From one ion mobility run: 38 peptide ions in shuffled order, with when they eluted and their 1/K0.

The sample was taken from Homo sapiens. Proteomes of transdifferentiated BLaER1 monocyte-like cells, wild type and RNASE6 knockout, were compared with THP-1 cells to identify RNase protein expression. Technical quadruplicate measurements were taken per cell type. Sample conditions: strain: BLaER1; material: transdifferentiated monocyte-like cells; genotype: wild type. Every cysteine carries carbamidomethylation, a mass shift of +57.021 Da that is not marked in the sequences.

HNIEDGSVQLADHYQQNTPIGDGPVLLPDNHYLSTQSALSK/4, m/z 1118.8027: 72.3 min, 1/K0 0.965
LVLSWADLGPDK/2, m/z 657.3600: 76.3 min, 1/K0 0.963
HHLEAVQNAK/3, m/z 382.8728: 2.8 min, 1/K0 0.775
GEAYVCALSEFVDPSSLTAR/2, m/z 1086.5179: 86.0 min, 1/K0 1.214
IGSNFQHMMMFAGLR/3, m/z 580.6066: 74.1 min, 1/K0 0.796
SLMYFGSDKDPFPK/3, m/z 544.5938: 64.5 min, 1/K0 0.759
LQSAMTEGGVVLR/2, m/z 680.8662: 43.7 min, 1/K0 0.966
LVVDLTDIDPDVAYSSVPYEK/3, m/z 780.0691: 84.7 min, 1/K0 1.017
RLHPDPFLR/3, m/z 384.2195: 21.1 min, 1/K0 0.758
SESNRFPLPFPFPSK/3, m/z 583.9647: 77.6 min, 1/K0 0.794
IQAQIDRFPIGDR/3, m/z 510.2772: 46.8 min, 1/K0 0.793
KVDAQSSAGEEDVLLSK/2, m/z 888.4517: 31.0 min, 1/K0 1.093
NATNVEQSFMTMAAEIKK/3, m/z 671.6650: 76.1 min, 1/K0 0.913
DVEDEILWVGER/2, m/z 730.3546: 78.2 min, 1/K0 0.985
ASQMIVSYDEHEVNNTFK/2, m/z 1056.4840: 49.9 min, 1/K0 1.254
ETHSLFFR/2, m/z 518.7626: 31.9 min, 1/K0 0.866
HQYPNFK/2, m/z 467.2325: 9.5 min, 1/K0 0.841
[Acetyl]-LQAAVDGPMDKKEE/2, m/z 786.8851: 31.2 min, 1/K0 1.093
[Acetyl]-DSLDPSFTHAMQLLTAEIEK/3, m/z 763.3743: 93.8 min, 1/K0 0.989
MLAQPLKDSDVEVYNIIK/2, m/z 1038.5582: 72.1 min, 1/K0 1.211
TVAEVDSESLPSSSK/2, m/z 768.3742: 28.2 min, 1/K0 0.990
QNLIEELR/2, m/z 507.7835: 48.8 min, 1/K0 0.875
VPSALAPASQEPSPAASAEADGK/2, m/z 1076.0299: 39.4 min, 1/K0 1.195
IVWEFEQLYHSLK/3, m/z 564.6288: 80.8 min, 1/K0 0.871
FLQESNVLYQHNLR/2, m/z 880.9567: 47.7 min, 1/K0 1.151
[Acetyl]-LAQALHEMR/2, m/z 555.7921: 35.3 min, 1/K0 0.917
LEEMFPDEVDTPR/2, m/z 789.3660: 59.7 min, 1/K0 1.008
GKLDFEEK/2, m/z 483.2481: 11.5 min, 1/K0 0.839
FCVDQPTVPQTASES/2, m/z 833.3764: 52.8 min, 1/K0 1.023
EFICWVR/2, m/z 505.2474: 60.2 min, 1/K0 0.835
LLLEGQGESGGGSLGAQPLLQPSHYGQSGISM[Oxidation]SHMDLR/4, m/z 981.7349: 71.0 min, 1/K0 1.209
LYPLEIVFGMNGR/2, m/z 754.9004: 89.3 min, 1/K0 1.012
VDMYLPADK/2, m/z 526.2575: 18.9 min, 1/K0 0.862
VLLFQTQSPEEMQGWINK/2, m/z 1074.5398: 81.3 min, 1/K0 1.226
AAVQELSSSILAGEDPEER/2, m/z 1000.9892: 67.5 min, 1/K0 1.140
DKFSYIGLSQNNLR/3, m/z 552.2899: 53.0 min, 1/K0 0.869
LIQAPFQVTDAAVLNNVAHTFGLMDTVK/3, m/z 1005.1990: 92.7 min, 1/K0 1.090
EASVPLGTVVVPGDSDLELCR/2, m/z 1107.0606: 77.5 min, 1/K0 1.219